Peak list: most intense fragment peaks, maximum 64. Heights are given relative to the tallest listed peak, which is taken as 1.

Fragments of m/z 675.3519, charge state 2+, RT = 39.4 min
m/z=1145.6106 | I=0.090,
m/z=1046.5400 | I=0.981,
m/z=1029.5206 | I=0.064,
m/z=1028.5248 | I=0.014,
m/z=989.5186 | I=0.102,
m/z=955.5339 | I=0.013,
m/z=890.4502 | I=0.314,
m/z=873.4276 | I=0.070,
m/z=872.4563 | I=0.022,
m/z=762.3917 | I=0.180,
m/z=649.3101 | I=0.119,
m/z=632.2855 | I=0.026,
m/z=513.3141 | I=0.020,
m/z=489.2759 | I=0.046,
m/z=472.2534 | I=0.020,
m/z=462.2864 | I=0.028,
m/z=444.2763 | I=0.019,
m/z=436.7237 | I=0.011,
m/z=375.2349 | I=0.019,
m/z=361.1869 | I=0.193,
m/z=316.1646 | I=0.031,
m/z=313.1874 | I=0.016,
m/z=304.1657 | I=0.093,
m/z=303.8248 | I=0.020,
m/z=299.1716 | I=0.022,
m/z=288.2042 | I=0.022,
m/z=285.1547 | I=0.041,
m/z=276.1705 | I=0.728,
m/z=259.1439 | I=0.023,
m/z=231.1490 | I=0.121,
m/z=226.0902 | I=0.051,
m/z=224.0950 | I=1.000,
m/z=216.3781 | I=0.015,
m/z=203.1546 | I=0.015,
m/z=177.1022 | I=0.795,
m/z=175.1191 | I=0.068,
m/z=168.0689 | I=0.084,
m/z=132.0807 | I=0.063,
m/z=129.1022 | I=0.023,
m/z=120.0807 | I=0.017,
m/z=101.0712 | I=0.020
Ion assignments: imm. Q at 101.0712, imm. F at 120.0807, y1 at 175.1191, a1 at 177.1022, a2 at 276.1705, internal-GVQ at 285.1547, y2 at 288.2042, b2 at 304.1657, b3 at 361.1869, y3 at 375.2349, y7-H2O++ at 436.7237, y4-NH3 at 472.2534, y4 at 489.2759, y5-NH3 at 632.2855, y5 at 649.3101, y6 at 762.3917, y7-NH3 at 873.4276, y7 at 890.4502, y8 at 989.5186, y9-H2O at 1028.5248, y9-NH3 at 1029.5206, y9 at 1046.5400, y10 at 1145.6106
Best candidate: (+57.02)-FVGVQLC(+57.02)NSLR
Certainty: fairly high, 85%
Lower-ranked matches: -
PTMs: carbamidomethylation on the N-terminus and carbamidomethylation on C7 | Mass error: -2.2 ppm | Share of listed intensity explained: 72% | Measured neutral mass: 1348.689 Da

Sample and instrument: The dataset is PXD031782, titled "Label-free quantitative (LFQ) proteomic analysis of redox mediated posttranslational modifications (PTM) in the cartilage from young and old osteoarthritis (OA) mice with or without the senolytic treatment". The biological source of the sample is Mus musculus. The sample: strain: C57BL/6; material: knee joint cartilage; health: osteoarthritis (anterior cruciate ligament transection). The proteins were cleaved with trypsin. For these measurements the instrument was Q Exactive HF.